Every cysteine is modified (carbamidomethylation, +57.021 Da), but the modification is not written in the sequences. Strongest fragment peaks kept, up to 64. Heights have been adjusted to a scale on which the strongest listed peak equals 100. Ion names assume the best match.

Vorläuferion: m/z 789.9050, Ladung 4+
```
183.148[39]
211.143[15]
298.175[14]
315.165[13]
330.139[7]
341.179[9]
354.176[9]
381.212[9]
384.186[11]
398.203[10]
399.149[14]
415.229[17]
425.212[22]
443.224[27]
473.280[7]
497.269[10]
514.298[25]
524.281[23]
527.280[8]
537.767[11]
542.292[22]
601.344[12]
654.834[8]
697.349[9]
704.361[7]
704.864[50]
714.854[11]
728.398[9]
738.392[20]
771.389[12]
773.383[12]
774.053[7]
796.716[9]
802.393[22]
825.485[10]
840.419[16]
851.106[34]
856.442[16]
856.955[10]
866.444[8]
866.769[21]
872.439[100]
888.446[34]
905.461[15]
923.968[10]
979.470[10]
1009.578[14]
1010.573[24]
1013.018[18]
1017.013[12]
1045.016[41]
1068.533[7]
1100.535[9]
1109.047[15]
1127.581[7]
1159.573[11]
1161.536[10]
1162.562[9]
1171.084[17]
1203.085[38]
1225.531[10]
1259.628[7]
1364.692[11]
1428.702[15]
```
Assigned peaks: 473.280 y(4), 601.344 y(5), 738.392 y(6), 1428.702 y(14), 714.854 y(14)(2+), 771.389 y(15)(2+), 888.446 y(17)(2+), 923.968 y(18)(2+), 1045.016 y(21)(2+), 1109.047 y(22)(2+), 1159.573 y(23)(2+), 773.383 y(23)(3+), 1203.085 y(24)(2+), 802.393 y(24)(3+), 1259.628 y(25)(2+), 872.439 y(26)(3+), 905.461 y(27)(3+), 330.139 b(5), 443.224 b(6), 542.292 b(7), 1068.533 y(9)-17, 1364.692 y(14)-64, 1013.018 y(21)-64(2+), 1100.535 y(22)-17(2+), 1171.084 y(24)-64(2+), 425.212 b(6)-18, 524.281 b(7)-18, 856.442 b(19)-17(2+), 415.229 a(6), 514.298 a(7), 183.148 int. PL-28, 211.143 int. PL, 298.175 int. PLS, 315.165 int. SGGL, 354.176 int. GQAP, 527.280 int. PLSTQ
Assignment: GASGGLVPLSTQGGQAPHLGSGAASM[Oxidation]LHQLQGR
Conf.: fairly high
Modified residues: oxidation on M26 | Chemical formula: C132H218N44O44S | Intensity explained: 66% | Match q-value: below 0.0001 | Measured neutral mass: 3155.591 Da | Order not fixed by the main ion series: G1-G5, G13-Q15, P17-H18, G20-L27, L30-R33

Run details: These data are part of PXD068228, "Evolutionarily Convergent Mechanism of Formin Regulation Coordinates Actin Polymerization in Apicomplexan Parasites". Sample source (organism): Toxoplasma gondii ME49. Conditions of this sample: strain: ME49; extract: in-gel tryptic digest. Proteins were proteolysed with trypsin. Spectrometer: Orbitrap Eclipse.